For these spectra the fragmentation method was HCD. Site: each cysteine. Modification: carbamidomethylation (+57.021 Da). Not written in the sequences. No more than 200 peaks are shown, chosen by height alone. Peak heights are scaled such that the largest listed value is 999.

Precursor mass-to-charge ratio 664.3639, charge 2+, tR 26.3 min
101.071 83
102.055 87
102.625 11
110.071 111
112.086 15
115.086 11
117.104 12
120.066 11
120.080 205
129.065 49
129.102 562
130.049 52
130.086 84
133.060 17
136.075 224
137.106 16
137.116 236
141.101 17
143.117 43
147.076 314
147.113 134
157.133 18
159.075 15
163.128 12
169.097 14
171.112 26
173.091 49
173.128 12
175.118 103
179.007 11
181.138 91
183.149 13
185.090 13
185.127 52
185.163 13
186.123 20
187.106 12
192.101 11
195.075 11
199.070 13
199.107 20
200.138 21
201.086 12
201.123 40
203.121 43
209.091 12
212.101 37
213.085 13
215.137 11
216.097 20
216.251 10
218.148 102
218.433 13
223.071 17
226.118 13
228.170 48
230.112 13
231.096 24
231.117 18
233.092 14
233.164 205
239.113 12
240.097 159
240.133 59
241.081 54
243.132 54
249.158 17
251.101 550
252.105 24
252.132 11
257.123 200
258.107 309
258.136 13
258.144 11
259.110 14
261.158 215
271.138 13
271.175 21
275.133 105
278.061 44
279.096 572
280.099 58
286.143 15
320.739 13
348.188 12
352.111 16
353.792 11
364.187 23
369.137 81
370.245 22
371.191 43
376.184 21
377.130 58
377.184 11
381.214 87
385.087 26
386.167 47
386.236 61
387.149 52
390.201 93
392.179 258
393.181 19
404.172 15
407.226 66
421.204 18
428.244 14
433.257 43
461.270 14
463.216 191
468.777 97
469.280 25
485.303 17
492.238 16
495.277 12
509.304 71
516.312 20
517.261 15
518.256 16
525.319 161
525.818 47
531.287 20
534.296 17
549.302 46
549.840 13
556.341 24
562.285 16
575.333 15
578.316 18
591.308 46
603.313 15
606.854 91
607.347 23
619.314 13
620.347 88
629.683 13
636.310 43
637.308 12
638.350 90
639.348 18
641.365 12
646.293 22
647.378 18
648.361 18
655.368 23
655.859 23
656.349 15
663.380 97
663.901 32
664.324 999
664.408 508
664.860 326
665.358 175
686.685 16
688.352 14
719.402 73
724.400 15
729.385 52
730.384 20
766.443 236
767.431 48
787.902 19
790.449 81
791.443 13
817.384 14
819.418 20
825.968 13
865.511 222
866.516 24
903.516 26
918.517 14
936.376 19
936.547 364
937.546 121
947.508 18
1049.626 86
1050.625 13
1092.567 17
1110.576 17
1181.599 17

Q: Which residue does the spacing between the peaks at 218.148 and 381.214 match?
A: They sit 163.066 apart, and that matches tyrosine (Y) (residue mass 163.063).

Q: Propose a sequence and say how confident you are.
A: {"DYIAVKEKYAK": "99%"}

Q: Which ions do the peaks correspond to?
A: 102.055 -> Imm-E | 129.102 -> y1-H2O | 130.086 -> y1-NH3 | 136.075 -> Imm-Y | 143.117 -> int(AV-CO) | 147.113 -> y1 | 157.133 -> int(IA-CO) | 171.112 -> int(AV) | 185.127 -> int(IA) | 200.138 -> y2-H2O | 201.123 -> y2-NH3 | 218.148 -> y2 | 228.170 -> int(VK) | 240.133 -> int(KE-H2O) | 251.101 -> a2 | 252.105 -> a2 13C | 258.144 -> int(KE) | 279.096 -> b2 | 280.099 -> b2 13C | 348.188 -> int(YIA) | 364.187 -> a3 | 381.214 -> y3 | 386.236 -> int(KEK) | 392.179 -> b3 | 393.181 -> b3 13C | 421.204 -> int(EKY) | 433.257 -> y7²⁺ | 463.216 -> b4 | 468.777 -> y8²⁺ | 469.280 -> y8²⁺ 13C | 485.303 -> int(VKEK) | 509.304 -> y4 | 516.312 -> y9-H2O²⁺ | 525.319 -> y9²⁺ | 525.818 -> y9²⁺ 13C | 549.302 -> int(KEKY) | 562.285 -> b5 | 591.308 -> b10²⁺ | 606.854 -> y10²⁺ | 638.350 -> y5 | 639.348 -> y5 13C | 766.443 -> y6 | 819.418 -> b7 | 865.511 -> y7 | 866.516 -> y7 13C | 936.547 -> y8 | 937.546 -> y8 13C | 947.508 -> b8 | 1049.626 -> y9 | 1050.625 -> y9 13C | 1092.567 -> b9-H2O | 1110.576 -> b9 | 1181.599 -> b10